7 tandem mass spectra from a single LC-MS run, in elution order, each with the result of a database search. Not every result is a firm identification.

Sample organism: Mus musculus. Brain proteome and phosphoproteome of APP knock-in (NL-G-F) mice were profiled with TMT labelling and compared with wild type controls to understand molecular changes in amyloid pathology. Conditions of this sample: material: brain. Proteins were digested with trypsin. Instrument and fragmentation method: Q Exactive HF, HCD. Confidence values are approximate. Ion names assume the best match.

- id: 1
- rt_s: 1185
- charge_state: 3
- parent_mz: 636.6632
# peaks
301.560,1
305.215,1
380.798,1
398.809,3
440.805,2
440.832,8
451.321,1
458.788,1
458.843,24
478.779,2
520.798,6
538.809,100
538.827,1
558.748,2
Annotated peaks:
y1+ +K(tmtpro) 451.321
intact tag 305.215
Top candidate: (tmtpro)-ERQTS(ph)LDNEK(tmtpro)
Estimated confidence: 0.40
Other possibilities: (tmtpro)-ERQT(ph)SLDNEK(tmtpro), 0.20; other, 0.40

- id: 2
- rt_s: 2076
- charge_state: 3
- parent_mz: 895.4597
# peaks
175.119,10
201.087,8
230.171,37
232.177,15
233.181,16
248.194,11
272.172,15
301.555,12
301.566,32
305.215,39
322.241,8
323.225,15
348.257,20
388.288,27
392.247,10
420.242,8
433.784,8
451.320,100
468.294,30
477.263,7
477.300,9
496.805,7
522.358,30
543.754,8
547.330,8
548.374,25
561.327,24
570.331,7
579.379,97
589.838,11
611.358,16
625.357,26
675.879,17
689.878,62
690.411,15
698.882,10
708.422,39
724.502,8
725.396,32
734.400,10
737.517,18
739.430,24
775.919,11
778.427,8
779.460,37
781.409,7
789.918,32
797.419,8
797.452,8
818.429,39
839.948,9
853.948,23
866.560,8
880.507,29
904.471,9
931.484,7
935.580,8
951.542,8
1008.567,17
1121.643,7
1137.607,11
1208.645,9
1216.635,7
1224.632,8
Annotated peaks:
y1+ +K(tmtpro) 451.320
y2+ +A 522.358
y3+ +G 579.379
y4+ +E 708.422
y5+ +A 779.460
y6+ +T 880.507
y7+ +A 951.542
y8+ +G 1008.567
y9+ +E 1137.607
y10+ +A 1208.645
b1+ +(tmtpro)-K(tmtpro) 737.517
b2+ +E 866.560
b2++ 433.784
y4-H2O+ 690.411
b3-H3PO4+ 935.580
b3-H3PO4++ 468.294
b4-H3PO4++ 496.805
b5-H3PO4+ 1121.643
b5-H3PO4++ 561.327
b6-H3PO4++ 589.838
b7-H3PO4++ 625.357
b8-H3PO4++ 689.878
b9-H3PO4++ 725.396
b10-H3PO4++ 789.918
b11-H3PO4++ 818.429
b12-H3PO4++ 853.948
b13-H3PO4++ 904.471
internal AE 201.087
intact tag 305.215
Top candidate: (tmtpro)-K(tmtpro)ES(ph)GEGAEAEGATAEGAK(tmtpro)
Estimated confidence: 0.99
Calculated monoisotopic mass: 2683.3524 Da

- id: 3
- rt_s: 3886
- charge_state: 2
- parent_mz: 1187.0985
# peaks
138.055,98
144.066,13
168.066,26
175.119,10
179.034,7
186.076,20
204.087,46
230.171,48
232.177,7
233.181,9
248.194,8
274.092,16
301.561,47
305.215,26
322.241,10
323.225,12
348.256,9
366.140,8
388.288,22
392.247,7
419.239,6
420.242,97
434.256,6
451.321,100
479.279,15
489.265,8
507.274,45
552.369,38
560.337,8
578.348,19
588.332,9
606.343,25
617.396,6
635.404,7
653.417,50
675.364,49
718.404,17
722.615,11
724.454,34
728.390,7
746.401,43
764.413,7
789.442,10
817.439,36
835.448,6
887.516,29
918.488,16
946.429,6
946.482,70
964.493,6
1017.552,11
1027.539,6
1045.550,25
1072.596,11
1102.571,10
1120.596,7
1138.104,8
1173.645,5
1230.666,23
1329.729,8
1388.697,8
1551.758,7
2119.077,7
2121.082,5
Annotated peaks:
y1+ +K(tmtpro) 451.321
y2+ +T 552.369
y3+ +T 653.417
y4+ +A 724.454
y5+ +Y 887.516
y7+ +GQ 1072.596
y8+ +T 1173.645
y9+ +G 1230.666
y10+ +V 1329.729
b1+ +(tmtpro)-D 420.242
b2+ +S 507.274
b3+ +V 606.343
y3-H2O+ 635.404
y14-H3PO4++ 835.448
b2-H2O+ 489.265
b3-H2O+ 588.332
b4-H3PO4+ 675.364
b5-H3PO4+ 746.401
b6-H3PO4+ 817.439
b7-H3PO4+ 946.482
b8-H3PO4+ 1045.550
b9-H3PO4+ 1102.571
b12-H3PO4+ 1388.697
b13-H3PO4+ 1551.758
a1+ 392.247
a2+ 479.279
a3+ 578.348
precursor-H3PO4++ 1138.104
intact tag 305.215
Top candidate: (tmtpro)-DSVS(ph)AAEVGTGQYATTK(tmtpro)
Estimated confidence: 0.99
Calculated monoisotopic mass: 2372.1758 Da

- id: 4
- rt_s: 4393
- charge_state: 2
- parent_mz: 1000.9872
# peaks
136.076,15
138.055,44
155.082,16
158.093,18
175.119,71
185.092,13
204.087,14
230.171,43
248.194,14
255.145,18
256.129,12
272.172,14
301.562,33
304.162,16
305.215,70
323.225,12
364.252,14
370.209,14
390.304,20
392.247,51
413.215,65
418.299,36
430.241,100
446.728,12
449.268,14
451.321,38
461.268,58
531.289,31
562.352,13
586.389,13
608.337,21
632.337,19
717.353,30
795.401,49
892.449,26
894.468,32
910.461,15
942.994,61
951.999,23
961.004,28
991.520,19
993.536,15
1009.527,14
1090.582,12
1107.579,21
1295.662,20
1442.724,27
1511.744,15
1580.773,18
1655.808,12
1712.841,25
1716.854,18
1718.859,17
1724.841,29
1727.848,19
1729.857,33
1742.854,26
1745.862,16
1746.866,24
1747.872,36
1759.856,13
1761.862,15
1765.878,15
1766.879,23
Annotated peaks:
y1+ +R 175.119
y4+ +PGT 430.241
y5+ +T 531.289
y6+ +T 632.337
y7+ +Y 795.401
y8+ +V 894.468
y9+ +V 993.536
y10+ +N 1107.579
y12+ +ST 1295.662
y13+ +F 1442.724
b1+ +(tmtpro)-S 392.247
y1-NH3+ 158.093
y4-NH3+ 413.215
y14-H3PO4+ 1511.744
b2-H3PO4+ 461.268
b3-H3PO4+ 608.337
b6-H3PO4+ 910.461
b7-H3PO4+ 1009.527
a1+ 364.252
precursor-H3PO4++ 951.999
internal PG 155.082
internal TPG 256.129
imm. Y 136.076
intact tag 305.215
Top candidate: (tmtpro)-SS(ph)FSTNVVYTTPGTR
Estimated confidence: 0.98
Calculated monoisotopic mass: 1999.9577 Da

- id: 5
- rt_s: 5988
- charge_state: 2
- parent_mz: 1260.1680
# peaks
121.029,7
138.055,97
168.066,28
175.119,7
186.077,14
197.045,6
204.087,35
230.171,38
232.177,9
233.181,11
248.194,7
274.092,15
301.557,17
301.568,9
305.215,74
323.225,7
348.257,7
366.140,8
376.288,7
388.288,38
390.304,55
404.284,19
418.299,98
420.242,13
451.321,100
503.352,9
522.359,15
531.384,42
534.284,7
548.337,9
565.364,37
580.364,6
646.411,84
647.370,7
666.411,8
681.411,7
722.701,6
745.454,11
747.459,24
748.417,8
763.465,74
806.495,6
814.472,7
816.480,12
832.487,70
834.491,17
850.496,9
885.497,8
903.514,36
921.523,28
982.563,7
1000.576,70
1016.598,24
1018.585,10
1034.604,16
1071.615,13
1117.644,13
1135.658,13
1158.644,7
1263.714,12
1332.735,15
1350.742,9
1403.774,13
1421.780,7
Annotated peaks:
y1+ +K(tmtpro) 451.321
y2+ +N 565.364
y3+ +T 666.411
y4+ +P 763.465
b1+ +(tmtpro)-I 418.299
b2+ +L 531.384
b3+ +D 646.411
b4+ +T 747.459
b5+ +S 834.491
b6+ +S 921.523
b7+ +L 1034.604
b8+ +T 1135.658
b9+ +Q 1263.714
b10+ +S 1350.742
b11+ +A 1421.780
y2-NH3+ 548.337
y4-H2O+ 745.454
y5-H3PO4+ 832.487
y7-H3PO4+ 1000.576
y8-H3PO4+ 1071.615
y9-H3PO4+ 1158.644
b5-H2O+ 816.480
b6-H2O+ 903.514
b7-H2O+ 1016.598
b8-H2O+ 1117.644
b10-H2O+ 1332.735
b11-H2O+ 1403.774
a1+ 390.304
a5+ 806.495
intact tag 305.215
Top candidate: (tmtpro)-ILDTSSLTQSAPAS(ph)PTNK(tmtpro)
Estimated confidence: 0.99
Calculated monoisotopic mass: 2518.3177 Da

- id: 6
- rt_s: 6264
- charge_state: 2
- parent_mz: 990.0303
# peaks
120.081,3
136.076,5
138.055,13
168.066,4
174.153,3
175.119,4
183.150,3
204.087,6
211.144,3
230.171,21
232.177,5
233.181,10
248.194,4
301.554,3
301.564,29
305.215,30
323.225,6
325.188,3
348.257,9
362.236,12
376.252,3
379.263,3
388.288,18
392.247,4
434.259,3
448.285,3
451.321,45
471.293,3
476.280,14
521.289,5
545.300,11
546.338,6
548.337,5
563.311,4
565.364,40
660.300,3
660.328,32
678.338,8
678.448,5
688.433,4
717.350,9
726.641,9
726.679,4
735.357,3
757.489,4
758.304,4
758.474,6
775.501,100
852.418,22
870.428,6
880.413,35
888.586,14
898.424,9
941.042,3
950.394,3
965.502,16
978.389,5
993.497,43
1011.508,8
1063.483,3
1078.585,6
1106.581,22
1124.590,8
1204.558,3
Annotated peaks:
y1+ +K(tmtpro) 451.321
y2+ +N 565.364
y3+ +I 678.448
y4+ +P 775.501
y5+ +I 888.586
b1+ +(tmtpro)-G 362.236
b2+ +N 476.280
b4+ +S(ph)D 758.304
b6+ +GY 978.389
b8+ +II 1204.558
y2-NH3+ 548.337
y4-H2O+ 757.489
y4-NH3+ 758.474
b3-H3PO4+ 545.300
b4-H3PO4+ 660.328
b5-H3PO4+ 717.350
b6-H3PO4+ 880.413
b7-H3PO4+ 993.497
b8-H3PO4+ 1106.581
a2+ 448.285
a6+ 950.394
precursor-H3PO4++ 941.042
internal IP-CO 183.150
internal IP 211.144
internal PIN 325.188
imm. Y 136.076
intact tag 305.215
Top candidate: (tmtpro)-GNS(ph)DGYIIPINK(tmtpro)
Estimated confidence: 0.99
Calculated monoisotopic mass: 1978.0422 Da

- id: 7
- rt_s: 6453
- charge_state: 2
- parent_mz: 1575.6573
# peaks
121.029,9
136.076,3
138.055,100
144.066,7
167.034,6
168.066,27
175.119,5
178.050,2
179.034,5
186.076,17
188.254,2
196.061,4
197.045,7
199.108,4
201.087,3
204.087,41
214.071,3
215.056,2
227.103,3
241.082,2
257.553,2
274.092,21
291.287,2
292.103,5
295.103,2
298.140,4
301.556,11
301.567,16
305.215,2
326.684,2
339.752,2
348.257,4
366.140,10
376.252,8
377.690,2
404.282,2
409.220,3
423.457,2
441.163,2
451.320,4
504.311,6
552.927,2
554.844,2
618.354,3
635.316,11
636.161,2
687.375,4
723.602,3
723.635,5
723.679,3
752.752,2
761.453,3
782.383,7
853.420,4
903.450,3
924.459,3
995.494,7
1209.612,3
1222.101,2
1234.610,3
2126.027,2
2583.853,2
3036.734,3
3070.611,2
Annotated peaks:
y1+ +R 175.119
y3+ +AY 409.220
y5+ +PE 635.316
y6+ +F 782.383
y7+ +A 853.420
y8+ +A 924.459
y9+ +A 995.494
b1+ +(tmtpro)-A 376.252
b2+ +Q 504.311
b3+ +N 618.354
b4-H3PO4+ 687.375
b6-H3PO4+ 903.450
a1+ 348.257
imm. Y 136.076
intact tag 305.215
Top candidate: (tmtpro)-AQNS(ph)TDS(ph)AAEEEEEAEAAAFPEAYR
Estimated confidence: 0.65
Other possibilities: (tmtpro)-AQNST(ph)DS(ph)AAEEEEEAEAAAFPEAYR, 0.20; other, 0.15